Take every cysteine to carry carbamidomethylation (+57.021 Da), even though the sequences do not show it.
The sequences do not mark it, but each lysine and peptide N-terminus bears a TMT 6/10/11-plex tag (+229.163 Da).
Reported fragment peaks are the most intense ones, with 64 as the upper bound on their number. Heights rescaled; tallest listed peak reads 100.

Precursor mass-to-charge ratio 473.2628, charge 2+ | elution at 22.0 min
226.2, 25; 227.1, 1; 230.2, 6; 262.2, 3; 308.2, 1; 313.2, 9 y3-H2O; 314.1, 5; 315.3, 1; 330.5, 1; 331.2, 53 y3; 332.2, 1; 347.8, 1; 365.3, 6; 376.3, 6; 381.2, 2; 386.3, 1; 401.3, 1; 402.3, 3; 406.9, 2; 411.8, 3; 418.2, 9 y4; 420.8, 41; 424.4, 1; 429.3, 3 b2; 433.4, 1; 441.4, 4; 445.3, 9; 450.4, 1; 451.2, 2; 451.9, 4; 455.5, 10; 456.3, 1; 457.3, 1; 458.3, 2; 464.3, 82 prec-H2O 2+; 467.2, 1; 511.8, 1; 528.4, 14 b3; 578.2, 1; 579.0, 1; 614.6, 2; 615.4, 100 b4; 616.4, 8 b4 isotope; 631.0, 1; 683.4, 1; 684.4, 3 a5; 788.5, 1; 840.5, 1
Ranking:
* AQVSPQS, probability 90%
Modified residues: only the fixed ones
Monoisotopic mass: 944.5130 Da
Cleavages seen: 3 of 6
Protein's organism: Mus musculus
Neutral mass: 944.511 Da
Residues the ladder does not order: A1-Q2, P5-S7

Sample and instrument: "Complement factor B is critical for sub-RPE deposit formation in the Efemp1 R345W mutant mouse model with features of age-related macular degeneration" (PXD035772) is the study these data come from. Sample species: Mus musculus. Digest: trypsin. Instrument: Orbitrap Fusion Lumos, CID. Fragment m/z values are accurate only to about 0.5.